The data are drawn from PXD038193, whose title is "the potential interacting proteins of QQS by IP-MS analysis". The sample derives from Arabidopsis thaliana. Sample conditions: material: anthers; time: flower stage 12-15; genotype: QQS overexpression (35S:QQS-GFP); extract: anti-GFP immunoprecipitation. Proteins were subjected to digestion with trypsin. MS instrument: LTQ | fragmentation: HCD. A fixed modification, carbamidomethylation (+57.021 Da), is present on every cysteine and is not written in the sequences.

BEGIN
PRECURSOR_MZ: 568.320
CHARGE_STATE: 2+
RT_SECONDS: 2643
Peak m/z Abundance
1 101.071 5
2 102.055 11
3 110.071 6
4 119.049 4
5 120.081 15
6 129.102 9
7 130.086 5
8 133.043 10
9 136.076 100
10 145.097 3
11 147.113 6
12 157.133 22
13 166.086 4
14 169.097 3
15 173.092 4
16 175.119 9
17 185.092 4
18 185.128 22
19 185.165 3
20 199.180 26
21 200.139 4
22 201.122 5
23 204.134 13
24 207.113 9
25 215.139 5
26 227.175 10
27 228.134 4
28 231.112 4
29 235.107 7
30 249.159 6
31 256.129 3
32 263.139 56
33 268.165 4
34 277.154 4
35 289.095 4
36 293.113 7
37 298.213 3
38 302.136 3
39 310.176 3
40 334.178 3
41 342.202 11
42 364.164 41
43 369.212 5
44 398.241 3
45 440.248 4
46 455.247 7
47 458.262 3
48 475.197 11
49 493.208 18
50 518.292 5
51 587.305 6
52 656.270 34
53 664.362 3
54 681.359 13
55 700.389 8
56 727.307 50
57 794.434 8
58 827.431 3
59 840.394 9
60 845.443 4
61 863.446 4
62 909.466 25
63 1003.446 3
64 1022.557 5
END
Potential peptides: {"ILDIYETLR": "99%"}
Modified residues: none
Theoretical neutral mass: 1134.6285 Da
Matched intensity: 31%
Stretches of unproven order: E6-L8
Ion assignments: 102.055: Imm-E; 136.076: Imm-Y; 175.119: y1; 199.180: a2; 227.175: b2; 342.202: b3; 518.292: y4; 681.359: y5; 794.434: y6; 909.466: y7; 1022.557: y8
Probably mixed in: IALTTAEYLAYECGK (3+, m/z 568.28): 147.113: y1; 185.128: b2; 204.134: y2; 298.213: b3; 364.164: y3; 493.208: y4; 656.270: y5; 700.389: b7; 727.307: y6; 840.394: y7; 863.446: b8